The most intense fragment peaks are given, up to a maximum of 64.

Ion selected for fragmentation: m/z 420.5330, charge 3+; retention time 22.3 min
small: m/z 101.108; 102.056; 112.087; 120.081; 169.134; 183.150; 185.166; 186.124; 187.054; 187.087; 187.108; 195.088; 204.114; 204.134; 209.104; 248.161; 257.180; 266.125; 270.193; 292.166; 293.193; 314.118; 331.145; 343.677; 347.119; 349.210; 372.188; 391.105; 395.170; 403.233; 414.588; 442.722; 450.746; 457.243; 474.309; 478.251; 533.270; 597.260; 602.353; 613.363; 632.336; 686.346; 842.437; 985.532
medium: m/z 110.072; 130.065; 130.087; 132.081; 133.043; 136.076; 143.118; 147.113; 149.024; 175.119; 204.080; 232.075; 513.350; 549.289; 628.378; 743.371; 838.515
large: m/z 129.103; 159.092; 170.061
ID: WC(cam)AVGHAETTK
ID confidence: 0.99
PTMs: carbamidomethylation on C2
Formula: C54H82N16O17S
Bonds covered: 9 of 10
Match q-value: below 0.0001
Assigned peaks: immonium K 101.108, immonium E 102.056, immonium H 110.072, y1-H2O 129.103, y1-NH3 130.087, immonium C(cam) 133.043, y1 147.113, immonium W 159.092, y2 248.161, internal GHA 266.125, internal C(cam)AV 331.145, y6²⁺ 343.677, b2 347.119, y3 349.210, y7²⁺ 372.188, internal GHAE 395.170, y9²⁺ 457.243, y4 478.251, y5 549.289, y6 686.346, y7 743.371, y8 842.437

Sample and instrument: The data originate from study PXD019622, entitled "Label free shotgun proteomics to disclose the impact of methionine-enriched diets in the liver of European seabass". Sample origin: Dicentrarchus labrax. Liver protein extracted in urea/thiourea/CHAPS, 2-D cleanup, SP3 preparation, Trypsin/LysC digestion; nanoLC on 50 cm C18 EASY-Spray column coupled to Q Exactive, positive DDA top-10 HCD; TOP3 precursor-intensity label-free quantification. The sample: material: liver; time: 85 days of feeding. enzyme=trypsin. Tandem mass spectra were obtained on Q Exactive.